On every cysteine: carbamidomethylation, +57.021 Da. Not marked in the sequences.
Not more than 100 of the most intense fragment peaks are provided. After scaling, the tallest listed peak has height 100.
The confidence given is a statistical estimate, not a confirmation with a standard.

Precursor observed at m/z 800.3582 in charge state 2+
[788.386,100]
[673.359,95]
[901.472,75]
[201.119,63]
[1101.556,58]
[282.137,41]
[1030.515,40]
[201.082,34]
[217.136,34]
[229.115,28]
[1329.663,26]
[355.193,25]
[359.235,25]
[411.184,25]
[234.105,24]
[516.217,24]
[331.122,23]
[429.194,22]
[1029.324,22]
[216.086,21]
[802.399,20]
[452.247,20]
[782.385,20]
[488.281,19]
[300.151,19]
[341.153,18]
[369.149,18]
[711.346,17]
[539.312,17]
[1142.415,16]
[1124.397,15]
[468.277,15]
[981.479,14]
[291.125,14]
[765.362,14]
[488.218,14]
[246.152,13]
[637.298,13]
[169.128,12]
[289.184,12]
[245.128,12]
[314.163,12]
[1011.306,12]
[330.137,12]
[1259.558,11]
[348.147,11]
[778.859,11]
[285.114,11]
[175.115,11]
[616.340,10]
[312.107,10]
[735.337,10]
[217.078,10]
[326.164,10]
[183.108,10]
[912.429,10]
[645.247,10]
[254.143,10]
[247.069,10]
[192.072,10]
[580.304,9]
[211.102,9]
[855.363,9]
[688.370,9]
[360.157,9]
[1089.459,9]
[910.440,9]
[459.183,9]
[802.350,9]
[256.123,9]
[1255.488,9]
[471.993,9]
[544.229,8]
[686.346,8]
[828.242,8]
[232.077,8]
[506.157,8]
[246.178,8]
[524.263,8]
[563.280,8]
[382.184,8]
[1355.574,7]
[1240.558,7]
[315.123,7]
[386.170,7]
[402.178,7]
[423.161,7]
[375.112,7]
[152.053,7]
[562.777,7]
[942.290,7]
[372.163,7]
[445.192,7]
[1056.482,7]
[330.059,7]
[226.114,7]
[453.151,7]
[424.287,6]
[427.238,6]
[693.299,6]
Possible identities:
- LMDSGDAQAMQYAAK (90%)
Modifications: none; Formula: C66H106N18O24S2; Precursor mass error: -3.1 ppm; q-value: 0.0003; From protein: Scaffolding protein (gp31, A9J7B6); Taxon: Pseudomonas phage; Neutral mass: 1598.702 Da
Peak annotations: 201.119 y2-NH3; 217.136 a2; 245.128 b2; 289.184 y3; 360.157 b3; 452.247 y4; 563.280 y5-NH3; 580.304 y5; 711.346 y6; 765.362 y7-NH3; 782.385 y7; 910.440 y8; 981.479 y9; 1240.558 y12; 1355.574 y13

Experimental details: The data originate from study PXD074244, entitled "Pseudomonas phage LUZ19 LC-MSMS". The sample was sourced from Pseudomonas phage LUZ19. Protein digestion was performed with trypsin. Acquired on impact II.